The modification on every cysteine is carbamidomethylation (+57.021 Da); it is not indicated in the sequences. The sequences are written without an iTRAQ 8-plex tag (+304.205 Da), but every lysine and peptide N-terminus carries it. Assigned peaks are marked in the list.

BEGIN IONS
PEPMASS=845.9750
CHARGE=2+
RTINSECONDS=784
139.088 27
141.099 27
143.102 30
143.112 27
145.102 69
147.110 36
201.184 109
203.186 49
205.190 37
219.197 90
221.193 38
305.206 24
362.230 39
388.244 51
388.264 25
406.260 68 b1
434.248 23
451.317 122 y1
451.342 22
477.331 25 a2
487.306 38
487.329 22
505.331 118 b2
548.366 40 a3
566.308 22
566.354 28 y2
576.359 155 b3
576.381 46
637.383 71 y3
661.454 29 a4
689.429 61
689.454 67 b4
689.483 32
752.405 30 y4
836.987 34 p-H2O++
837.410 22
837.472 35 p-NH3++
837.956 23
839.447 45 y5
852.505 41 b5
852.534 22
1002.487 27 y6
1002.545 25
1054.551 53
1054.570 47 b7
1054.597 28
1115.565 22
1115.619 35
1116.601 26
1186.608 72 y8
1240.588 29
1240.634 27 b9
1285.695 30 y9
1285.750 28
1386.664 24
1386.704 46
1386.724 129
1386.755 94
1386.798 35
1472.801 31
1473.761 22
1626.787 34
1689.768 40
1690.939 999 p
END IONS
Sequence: TVAIYSDADK (confidence 0.99)
Mods: only the fixed ones
Elemental formula: C61[13C]14H123N17[15N]2O24
Error: -2.6 ppm
Matched intensity: 55%
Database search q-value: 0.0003
Protein: Methylcrotonoyl-CoA carboxylase subunit alpha (Ahy_A02g008765, A0A445EFE9)
Taxon: Arachis hypogaea
Observed mass: 1689.935 Da

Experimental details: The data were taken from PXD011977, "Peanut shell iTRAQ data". organism=Arachis hypogaea. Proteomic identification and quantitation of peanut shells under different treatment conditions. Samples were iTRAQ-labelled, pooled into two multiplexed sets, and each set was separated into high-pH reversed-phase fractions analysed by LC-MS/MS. The protease here was trypsin. The instrument in this experiment was TripleTOF 5600.